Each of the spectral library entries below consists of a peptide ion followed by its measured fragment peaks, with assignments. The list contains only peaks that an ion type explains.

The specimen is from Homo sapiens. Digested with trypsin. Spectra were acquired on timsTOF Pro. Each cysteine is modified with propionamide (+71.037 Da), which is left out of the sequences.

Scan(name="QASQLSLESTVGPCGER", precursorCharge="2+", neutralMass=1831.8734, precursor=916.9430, mz=[398.168, 415.194, 511.249, 528.280, 597.301, 598.284, 615.312, 632.287, 689.305, 728.395, 788.371, 857.452, 889.419, 907.940, 976.467, 1105.499, 1126.569, 1127.566, 1218.576, 1305.609], ab=[0.134, 0.251, 0.328, 0.485, 0.251, 0.144, 0.140, 0.634, 0.987, 0.138, 0.458, 1.000, 0.214, 0.618, 0.249, 0.379, 0.104, 0.133, 0.114, 0.495], ion=["b4-NH3", "b4", "b5-NH3", "b5", "b6-H2O", "b6-NH3", "b6", "y5", "y6", "b7", "y7", "b8", "y8", "prec-H2O^2", "y9", "y10", "b11-H2O", "b11-NH3", "y11", "y12"])
Match probability: 0.99